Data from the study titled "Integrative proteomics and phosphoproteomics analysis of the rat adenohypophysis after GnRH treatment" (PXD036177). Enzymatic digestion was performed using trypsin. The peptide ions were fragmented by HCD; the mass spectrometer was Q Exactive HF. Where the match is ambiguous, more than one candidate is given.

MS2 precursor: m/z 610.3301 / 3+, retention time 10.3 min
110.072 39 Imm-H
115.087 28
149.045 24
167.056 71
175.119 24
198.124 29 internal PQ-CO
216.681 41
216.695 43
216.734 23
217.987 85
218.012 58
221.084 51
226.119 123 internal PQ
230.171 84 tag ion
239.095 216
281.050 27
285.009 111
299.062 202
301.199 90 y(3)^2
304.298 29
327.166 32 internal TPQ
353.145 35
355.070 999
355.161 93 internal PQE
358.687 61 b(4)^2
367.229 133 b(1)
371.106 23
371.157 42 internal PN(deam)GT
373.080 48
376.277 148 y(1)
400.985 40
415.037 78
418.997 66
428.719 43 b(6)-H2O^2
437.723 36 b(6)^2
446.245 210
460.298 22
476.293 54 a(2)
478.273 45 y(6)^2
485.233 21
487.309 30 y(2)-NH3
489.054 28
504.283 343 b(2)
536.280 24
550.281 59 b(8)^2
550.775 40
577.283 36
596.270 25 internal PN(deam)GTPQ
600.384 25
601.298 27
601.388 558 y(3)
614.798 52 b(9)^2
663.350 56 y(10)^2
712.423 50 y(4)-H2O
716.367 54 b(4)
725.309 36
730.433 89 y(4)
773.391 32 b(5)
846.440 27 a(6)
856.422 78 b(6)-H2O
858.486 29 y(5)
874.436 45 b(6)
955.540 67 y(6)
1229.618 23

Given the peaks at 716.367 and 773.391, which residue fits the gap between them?
It works out to 57.024, which fits glycine (G) (residue mass 57.021).

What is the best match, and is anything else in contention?
(tmt)-HHPN(deam)GTPQEPQK(tmt)
Confidence: 98%
Runners-up: n/a

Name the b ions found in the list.
b1, b2, b4, b5, b6, b8 and b9.

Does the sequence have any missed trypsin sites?
No missed sites.